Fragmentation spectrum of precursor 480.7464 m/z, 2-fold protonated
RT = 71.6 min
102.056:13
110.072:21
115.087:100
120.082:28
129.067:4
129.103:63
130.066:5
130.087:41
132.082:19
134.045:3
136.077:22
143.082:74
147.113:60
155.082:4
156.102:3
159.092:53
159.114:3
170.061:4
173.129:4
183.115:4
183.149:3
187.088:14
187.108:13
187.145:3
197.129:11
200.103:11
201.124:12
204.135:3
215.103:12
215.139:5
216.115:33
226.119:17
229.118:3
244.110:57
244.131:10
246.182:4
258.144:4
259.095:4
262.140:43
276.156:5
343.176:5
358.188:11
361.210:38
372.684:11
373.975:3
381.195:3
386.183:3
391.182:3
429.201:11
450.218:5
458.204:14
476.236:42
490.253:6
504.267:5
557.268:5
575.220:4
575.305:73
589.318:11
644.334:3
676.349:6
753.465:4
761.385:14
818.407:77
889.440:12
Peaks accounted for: a2 at 115.09 | int AG at 129.07 | y1-H2O at 129.10 | y1-NH3 at 130.09 | b2 at 143.08 | y1 at 147.11 | imm(W) at 159.09 | int VD-CO at 187.11 | b3 at 200.10 | int VD at 215.10 | int GW-CO at 216.12 | int GW at 244.11 | y2-H2O at 244.13 | y2 at 262.14 | int GWV at 343.18 | a4 at 358.19 | y3 at 361.21 | y6-NH3++ at 372.68 | y6++ at 381.20 | b4 at 386.18 | int VDVD at 429.20 | int GWVD at 458.20 | y4 at 476.24 | y5 at 575.31 | y6 at 761.39 | y7 at 818.41 | y8 at 889.44
Likeliest peptide: AAGWVDVDK 99%
Modified residues: none | Elemental formula: C43H65N11O14 | Calculated monoisotopic mass: 959.4712 Da | Error: +7.3 ppm | Matched intensity: 76% | Cleavages seen: 8 of 8 | Source protein: Sulfide:quinone oxidoreductase, mitochondrial (SQOR, Q9Y6N5) | Species: Homo sapiens | Observed mass: 959.478 Da

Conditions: The material is from Homo sapiens. Conditions of this sample: method: Q Exactive, LC-MS/MS. MS/MS fragmentation: HCD.